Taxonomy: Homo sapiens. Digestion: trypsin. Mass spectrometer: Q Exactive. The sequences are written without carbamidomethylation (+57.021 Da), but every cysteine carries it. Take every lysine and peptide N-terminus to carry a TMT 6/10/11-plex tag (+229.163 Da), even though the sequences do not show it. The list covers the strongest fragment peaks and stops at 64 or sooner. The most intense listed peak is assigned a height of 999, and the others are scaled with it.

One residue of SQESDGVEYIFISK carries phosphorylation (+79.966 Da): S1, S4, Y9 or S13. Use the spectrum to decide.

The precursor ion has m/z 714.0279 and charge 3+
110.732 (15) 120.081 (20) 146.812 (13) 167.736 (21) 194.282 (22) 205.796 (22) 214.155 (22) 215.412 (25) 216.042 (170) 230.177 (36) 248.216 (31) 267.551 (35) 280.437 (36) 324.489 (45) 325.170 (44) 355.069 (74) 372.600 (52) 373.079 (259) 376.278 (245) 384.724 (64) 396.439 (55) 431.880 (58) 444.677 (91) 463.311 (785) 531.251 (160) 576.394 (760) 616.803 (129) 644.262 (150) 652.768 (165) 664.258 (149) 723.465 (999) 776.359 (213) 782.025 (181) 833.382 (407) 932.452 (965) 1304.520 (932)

Position of the modification: Y9. Written out: SQESDGVEY[Phospho]IFISK. The ion evidence from y2 at 463.311, y4 at 723.465 and b9 at 1304.520 matches a modified Y9 and not a modification on S13. b5 at 776.359, b6 at 833.382 and b7 at 932.452 can be explained by Y9 but not by S4. Ion evidence (b5 at 776.359, b6 at 833.382 and b7 at 932.452) fits Y9, not S1.

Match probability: 99%
Fragment annotation: 376.28 y1; 463.31 y2; 576.39 y3; 723.47 y4; 776.36 b5; 833.38 b6; 932.45 b7; 1304.52 b9; 355.07 EY[Phospho]-H2O internal; 373.08 EY[Phospho] internal; 120.08 F immonium; 216.04 Y(ph) immonium